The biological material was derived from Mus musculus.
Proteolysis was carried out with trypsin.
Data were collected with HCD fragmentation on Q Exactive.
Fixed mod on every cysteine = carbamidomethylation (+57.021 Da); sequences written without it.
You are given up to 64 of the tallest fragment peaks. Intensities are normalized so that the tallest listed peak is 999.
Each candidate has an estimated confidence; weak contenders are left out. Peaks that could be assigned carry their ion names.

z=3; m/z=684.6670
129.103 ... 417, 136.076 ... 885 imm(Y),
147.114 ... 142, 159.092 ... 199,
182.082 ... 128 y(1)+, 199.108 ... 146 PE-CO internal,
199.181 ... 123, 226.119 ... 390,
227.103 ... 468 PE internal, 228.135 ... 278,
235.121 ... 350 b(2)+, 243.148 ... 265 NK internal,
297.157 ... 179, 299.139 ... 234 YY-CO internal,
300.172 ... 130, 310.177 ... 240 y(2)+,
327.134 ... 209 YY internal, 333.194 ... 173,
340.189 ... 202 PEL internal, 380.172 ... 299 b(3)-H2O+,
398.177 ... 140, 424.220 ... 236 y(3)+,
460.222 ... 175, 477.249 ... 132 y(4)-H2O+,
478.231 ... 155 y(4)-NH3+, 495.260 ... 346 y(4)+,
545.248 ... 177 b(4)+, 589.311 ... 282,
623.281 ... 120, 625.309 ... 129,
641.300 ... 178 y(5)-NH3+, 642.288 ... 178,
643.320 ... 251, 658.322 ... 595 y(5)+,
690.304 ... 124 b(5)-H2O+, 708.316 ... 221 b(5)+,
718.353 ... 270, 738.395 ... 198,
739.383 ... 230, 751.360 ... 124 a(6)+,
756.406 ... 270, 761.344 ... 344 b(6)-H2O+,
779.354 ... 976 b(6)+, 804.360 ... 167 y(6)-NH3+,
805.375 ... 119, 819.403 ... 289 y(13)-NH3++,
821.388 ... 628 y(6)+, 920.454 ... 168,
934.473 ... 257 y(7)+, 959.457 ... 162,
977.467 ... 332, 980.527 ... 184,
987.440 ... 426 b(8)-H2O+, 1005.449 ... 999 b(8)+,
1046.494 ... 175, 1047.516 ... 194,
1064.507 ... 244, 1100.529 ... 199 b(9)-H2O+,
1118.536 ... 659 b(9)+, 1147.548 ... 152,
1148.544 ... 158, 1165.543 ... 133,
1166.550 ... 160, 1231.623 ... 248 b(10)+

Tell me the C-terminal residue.
The residue is tyrosine (Y).

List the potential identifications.
HPYFYAPELLYYANKY
Confidence: 0.99

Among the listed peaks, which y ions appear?
y1, y2, y3, y4, y5, y6 and y7.